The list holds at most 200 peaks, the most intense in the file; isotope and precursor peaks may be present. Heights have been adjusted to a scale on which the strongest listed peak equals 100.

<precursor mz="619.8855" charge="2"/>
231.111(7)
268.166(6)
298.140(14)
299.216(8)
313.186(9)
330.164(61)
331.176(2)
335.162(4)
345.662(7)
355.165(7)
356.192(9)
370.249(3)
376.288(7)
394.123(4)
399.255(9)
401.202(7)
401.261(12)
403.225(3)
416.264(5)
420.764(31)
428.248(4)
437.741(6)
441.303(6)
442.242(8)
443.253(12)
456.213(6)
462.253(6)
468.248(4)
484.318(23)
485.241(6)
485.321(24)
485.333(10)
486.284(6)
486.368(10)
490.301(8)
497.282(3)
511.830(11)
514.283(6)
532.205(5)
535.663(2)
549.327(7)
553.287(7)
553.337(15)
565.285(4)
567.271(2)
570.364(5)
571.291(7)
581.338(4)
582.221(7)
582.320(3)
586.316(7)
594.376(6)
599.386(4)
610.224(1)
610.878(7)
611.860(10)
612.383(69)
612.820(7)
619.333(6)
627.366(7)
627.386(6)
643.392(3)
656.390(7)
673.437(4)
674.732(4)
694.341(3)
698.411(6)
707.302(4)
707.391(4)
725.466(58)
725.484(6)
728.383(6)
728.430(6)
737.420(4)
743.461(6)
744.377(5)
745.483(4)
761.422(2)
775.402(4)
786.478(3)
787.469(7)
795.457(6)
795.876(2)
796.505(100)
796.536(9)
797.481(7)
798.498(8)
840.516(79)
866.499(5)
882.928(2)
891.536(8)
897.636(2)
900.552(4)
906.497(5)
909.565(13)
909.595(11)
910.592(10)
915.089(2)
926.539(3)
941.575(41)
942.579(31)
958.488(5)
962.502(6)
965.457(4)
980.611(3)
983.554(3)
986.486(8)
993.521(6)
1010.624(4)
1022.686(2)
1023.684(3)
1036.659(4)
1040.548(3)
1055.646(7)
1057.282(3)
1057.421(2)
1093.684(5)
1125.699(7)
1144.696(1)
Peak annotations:
486.368: y4
743.461: y7 +AGE
840.516: y8 +P
420.764: y8++
941.575: y9 +T
1125.699: y11 +AL
399.255: b4
866.499: b9
725.466: y7-H2O
1036.659: y10-H2O
610.878: prec-H2O++
355.165: int. PAGE
468.248: int. PAGEI
942.579: y9 M+1
Hits: {"IALTPAGEILLK": "fairly high"}
Modified residues: none
Elemental formula: C58H103N13O16
Precursor error: -6.6 ppm
Intensity explained: 26%
Bond coverage: 6 of 11
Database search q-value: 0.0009
Measured neutral mass: 1237.756 Da

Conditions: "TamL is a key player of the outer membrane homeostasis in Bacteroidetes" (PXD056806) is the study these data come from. The sample analysed here came from Flavobacterium johnsoniae. Sample details: medium: CYE medium. The peptides come from proteins digested with trypsin. Note that the instrument was timsTOF Pro.